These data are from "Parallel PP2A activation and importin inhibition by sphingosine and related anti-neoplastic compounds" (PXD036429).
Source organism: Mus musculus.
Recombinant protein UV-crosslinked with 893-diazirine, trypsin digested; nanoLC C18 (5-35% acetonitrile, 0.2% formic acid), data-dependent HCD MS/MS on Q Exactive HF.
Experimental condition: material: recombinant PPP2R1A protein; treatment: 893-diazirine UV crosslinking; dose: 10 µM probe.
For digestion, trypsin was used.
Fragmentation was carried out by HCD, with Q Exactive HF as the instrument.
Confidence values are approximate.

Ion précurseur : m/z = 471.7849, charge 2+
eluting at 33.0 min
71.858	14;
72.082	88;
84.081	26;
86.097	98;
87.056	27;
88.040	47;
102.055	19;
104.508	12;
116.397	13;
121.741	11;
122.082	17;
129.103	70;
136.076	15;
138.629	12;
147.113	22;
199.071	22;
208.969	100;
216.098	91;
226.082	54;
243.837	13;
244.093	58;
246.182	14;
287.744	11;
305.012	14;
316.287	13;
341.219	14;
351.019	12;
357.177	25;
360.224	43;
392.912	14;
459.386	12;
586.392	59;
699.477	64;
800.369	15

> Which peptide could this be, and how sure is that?
- NELLINVK | 98%

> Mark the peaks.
{"147.113": "y1", "246.182": "y2", "360.224": "y3", "586.392": "y5", "699.477": "y6", "244.093": "b2", "357.177": "b3", "129.103": "y1-H2O", "226.082": "b2-H2O", "87.056": "a1", "216.098": "a2", "341.219": "int LIN", "72.082": "imm. V", "84.081": "imm. K-NH3", "86.097": "imm. L/I", "102.055": "imm. E"}

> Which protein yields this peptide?
Alcohol dehydrogenase 1 (ADH1, P00330, Saccharomyces cerevisiae), residues 32 to 39.